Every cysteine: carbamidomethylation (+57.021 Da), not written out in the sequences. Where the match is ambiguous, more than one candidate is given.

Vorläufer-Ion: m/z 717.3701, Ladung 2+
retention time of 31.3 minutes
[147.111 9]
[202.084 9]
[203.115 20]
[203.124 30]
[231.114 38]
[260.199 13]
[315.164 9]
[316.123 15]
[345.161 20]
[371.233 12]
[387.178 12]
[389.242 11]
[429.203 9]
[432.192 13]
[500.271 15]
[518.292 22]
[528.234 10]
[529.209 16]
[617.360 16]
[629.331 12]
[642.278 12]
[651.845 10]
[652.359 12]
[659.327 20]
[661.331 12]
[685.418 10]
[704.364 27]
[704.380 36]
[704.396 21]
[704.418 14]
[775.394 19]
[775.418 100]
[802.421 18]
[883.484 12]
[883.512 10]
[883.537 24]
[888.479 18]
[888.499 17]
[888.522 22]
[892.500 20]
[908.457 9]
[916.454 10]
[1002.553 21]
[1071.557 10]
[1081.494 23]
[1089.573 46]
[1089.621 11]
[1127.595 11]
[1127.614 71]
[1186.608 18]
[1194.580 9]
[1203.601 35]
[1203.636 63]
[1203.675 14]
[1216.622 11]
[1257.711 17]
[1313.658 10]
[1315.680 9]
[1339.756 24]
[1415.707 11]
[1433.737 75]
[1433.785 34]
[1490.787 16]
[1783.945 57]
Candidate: MVNSNLASVEELK [very strong, 99%]
Modifications: none
Precursor error: +1.7 ppm
Bonds covered: 12 of 12
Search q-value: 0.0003
Neutral mass: 1432.726 Da
Order not fixed by the main ion series: none
Ions assigned:
| m/z | ion |
|---|---|
| 147.11 | y1 |
| 202.08 | int(NS) |
| 203.12 | a2 |
| 231.11 | b2 |
| 260.20 | y2 |
| 315.16 | int(SNL) |
| 316.12 | int(NSN) |
| 345.16 | b3 |
| 371.23 | y3-H2O |
| 389.24 | y3 |
| 432.19 | b4 |
| 500.27 | y4-H2O |
| 518.29 | y4 |
| 529.21 | b5-NH3 |
| 617.36 | y5 |
| 651.85 | y12++ |
| 659.33 | b6 |
| 704.38 | y6 |
| 775.42 | y7 |
| 888.50 | y8 |
| 916.45 | b9 |
| 1002.55 | y9 |
| 1071.56 | y10-H2O |
| 1089.57 | y10 |
| 1186.61 | y11-NH3 |
| 1203.64 | y11 |
| 1433.74 | prec |

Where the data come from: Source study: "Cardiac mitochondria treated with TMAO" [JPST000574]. Sample organism: Mus musculus. Conditions of this sample: run type: fraction series; material: cardiac mitochondria; extract: SDS-PAGE in-gel tryptic digest. Proteolysis: trypsin. The peptides were measured on TripleTOF 5600.